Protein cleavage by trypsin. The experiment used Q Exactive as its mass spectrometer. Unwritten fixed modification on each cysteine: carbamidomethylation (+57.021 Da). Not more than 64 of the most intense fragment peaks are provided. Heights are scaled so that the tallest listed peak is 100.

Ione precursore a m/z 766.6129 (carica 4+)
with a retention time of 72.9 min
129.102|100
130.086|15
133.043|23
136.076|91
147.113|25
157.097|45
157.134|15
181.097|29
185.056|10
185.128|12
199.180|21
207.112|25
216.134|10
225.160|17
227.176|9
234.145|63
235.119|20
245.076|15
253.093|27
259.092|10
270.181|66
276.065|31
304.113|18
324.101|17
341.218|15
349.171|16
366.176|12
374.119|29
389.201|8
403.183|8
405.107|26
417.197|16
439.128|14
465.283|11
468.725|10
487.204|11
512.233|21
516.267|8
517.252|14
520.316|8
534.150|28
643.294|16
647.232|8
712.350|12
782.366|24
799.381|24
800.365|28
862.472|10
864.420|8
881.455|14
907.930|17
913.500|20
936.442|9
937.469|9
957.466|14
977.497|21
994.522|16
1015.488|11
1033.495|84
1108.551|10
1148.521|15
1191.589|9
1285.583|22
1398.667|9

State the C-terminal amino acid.
Lysine (K).

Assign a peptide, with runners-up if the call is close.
{"GVLAYCDEEIVSTDIIHDPHSSIYDSK": "99%"}

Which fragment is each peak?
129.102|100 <a2>
130.086|15 <y1-NH3>
133.043|23 <imm. C(cam)>
136.076|91 <imm. Y>
147.113|25 <y1>
157.097|45 <b2>
157.134|15 <internal-LA-CO>
181.097|29 <unknown>
185.056|10 <unknown>
185.128|12 <internal-LA>
199.180|21 <internal-II-CO>
207.112|25 <unknown>
216.134|10 <y2-H2O>
225.160|17 <unknown>
227.176|9 <internal-II>
234.145|63 <y2>
235.119|20 <internal-PH>
245.076|15 <internal-DE>
253.093|27 <internal-HD>
259.092|10 <internal-EE>
270.181|66 <b3>
276.065|31 <internal-CD>
304.113|18 <internal-STD>
324.101|17 <internal-YC>
341.218|15 <b4>
349.171|16 <y3>
366.176|12 <internal-IHD>
374.119|29 <internal-DEE>
389.201|8 <unknown>
403.183|8 <internal-VSTD>
405.107|26 <internal-CDE>
417.197|16 <internal-STDI>
439.128|14 <internal-YCD>
465.283|11 <unknown>
468.725|10 <y8^2>
487.204|11 <internal-DEEI>
512.233|21 <y4>
516.267|8 <unknown>
517.252|14 <y9^2>
520.316|8 <unknown>
534.150|28 <internal-CDEE>
643.294|16 <y11^2>
647.232|8 <unknown>
712.350|12 <y6>
782.366|24 <unknown>
799.381|24 <y7>
800.365|28 <unknown>
862.472|10 <unknown>
864.420|8 <y15^2>
881.455|14 <unknown>
907.930|17 <y16^2>
913.500|20 <unknown>
936.442|9 <y8>
937.469|9 <unknown>
957.466|14 <y17^2>
977.497|21 <unknown>
994.522|16 <unknown>
1015.488|11 <y9-H2O>
1033.495|84 <y9>
1108.551|10 <unknown>
1148.521|15 <y10>
1191.589|9 <unknown>
1285.583|22 <y11>
1398.667|9 <y12>

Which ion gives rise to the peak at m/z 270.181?
m/z 270.181 is identified as b3, representing the first 3 residues (GVL), charge 1+.

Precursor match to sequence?
Theory gives m/z 766.6118; the error is then +1.5 ppm.